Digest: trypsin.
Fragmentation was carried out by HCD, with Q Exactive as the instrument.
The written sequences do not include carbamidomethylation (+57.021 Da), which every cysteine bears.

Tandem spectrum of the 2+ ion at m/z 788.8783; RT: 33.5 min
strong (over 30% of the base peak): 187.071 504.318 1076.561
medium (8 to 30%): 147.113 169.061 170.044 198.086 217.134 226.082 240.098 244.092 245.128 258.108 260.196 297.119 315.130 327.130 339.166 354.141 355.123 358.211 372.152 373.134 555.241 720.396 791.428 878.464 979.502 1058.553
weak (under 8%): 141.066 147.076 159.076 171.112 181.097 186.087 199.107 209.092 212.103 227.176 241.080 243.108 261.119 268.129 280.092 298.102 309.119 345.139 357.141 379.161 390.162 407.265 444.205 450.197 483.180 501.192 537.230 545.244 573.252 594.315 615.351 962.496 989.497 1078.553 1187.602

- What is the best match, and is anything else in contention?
  EGGEQPTSASEPFLK (confidence 0.99)

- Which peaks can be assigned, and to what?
  y1+ at 147.113; a2+ at 159.076; b2-H2O+ at 169.061; PT-CO internal at 171.112; PT-H2O internal at 181.097; b2+ at 187.071; PT internal at 199.107; PF-CO internal at 217.134; b3-H2O+ at 226.082; EQ-H2O internal at 240.098; b3+ at 244.092; PF internal at 245.128; EQ internal at 258.108; y2+ at 260.196; GEQ-H2O internal at 297.119; GEQ internal at 315.130; a4+ at 345.139; b4-H2O+ at 355.123; PFL internal at 358.211; GGEQ internal at 372.152; b4+ at 373.134; y3+ at 407.265; PTSAS internal at 444.205; b5-H2O+ at 483.180; b5+ at 501.192; y4+ at 504.318; PTSASE internal at 573.252; y5-H2O+ at 615.351; y6+ at 720.396; y7+ at 791.428; y8+ at 878.464; y9+ at 979.502; y10-H2O+ at 1058.553; y10+ at 1076.561; y11-NH3+ at 1187.602